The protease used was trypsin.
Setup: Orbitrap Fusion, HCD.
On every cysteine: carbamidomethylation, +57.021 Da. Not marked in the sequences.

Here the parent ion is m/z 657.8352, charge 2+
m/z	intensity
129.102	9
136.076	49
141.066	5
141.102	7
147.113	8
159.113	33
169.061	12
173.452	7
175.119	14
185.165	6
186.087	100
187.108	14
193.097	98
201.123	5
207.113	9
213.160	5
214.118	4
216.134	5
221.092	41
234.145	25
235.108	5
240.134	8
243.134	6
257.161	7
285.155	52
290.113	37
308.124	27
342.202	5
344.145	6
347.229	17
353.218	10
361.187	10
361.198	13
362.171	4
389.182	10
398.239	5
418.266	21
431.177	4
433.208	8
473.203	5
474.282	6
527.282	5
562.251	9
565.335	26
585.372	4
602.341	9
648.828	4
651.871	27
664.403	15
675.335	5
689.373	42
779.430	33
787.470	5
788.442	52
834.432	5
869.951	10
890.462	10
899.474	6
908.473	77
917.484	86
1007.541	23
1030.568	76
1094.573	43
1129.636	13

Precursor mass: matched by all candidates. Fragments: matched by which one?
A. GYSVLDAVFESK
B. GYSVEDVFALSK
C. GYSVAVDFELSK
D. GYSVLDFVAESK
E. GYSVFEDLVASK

Answer: B
b and y ions that find a matching peak: 7 for A, 12 for B, 8 for C, 7 for D and 7 for E.

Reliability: confident, 99%
Annotated peaks: 147.11 y1+; 234.15 y2+; 347.23 y3+; 418.27 y4+; 565.34 y5+; 664.40 y6+; 779.43 y7+; 908.47 y8+; 1007.54 y9+; 1094.57 y10+; 221.09 b2+; 308.12 b3+; 129.10 y1-H2O+; 216.13 y2-H2O+; 890.46 y8-H2O+; 290.11 b3-H2O+; 389.18 b4-H2O+; 193.10 a2+; 648.83 parent-H2O++; 159.11 internal-SV-CO; 187.11 internal-SV; 201.12 internal-LS; 344.15 internal-VED; 362.17 internal-DVF; 431.18 internal-SVED; 433.21 internal-DVFA; 136.08 Y immonium
Another precursor seems to contribute: ANVLEVSQLWR [z=2] - 175.12 y1+; 186.09 b2+; 285.16 b3+; 361.20 y2+; 398.24 b4+; 474.28 y3+; 527.28 b5+; 602.34 y4+; 689.37 y5+; 788.44 y6+; 917.48 y7+; 1030.57 y8+; 1129.64 y9+